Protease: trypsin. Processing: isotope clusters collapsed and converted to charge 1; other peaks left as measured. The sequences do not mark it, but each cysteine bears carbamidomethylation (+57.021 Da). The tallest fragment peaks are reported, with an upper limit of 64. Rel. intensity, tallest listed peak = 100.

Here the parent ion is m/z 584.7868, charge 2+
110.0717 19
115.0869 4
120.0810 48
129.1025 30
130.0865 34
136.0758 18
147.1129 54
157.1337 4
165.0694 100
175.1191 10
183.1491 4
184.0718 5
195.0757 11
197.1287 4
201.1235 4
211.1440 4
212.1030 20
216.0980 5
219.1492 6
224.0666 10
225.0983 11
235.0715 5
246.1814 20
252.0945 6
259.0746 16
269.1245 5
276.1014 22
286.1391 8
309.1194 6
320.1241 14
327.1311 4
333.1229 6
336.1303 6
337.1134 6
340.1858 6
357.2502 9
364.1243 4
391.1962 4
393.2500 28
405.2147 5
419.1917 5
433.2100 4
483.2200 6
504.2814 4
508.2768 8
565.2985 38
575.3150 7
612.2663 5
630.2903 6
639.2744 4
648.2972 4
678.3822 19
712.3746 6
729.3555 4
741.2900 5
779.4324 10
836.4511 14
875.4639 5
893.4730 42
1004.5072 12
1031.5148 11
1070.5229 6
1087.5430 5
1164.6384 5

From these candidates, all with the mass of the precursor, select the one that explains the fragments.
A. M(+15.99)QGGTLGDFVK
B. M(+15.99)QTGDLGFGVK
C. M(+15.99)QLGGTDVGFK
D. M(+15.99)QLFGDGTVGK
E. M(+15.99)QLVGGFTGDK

A
How many b and y ions does each candidate match? 11 for A, 4 for B, 4 for C, 3 for D and 3 for E.

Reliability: 0.99
Assigned peaks: 120.0810 immonium F, 129.1025 y1-18, 130.0865 y1-17, 147.1129 y1, 212.1030 b2-64, 216.0980 internal GGT, 246.1814 y2, 259.0746 b2-17, 269.1245 b3-64, 276.1014 b2, 286.1391 internal LGD, 320.1241 internal GDF, 333.1229 b3, 393.2500 y3, 419.1917 internal GDFV, 433.2100 internal LGDF, 508.2768 y4, 565.2985 y5, 678.3822 y6, 779.4324 y7, 836.4511 y8, 875.4639 y9-18, 893.4730 y9, 1004.5072 y10-17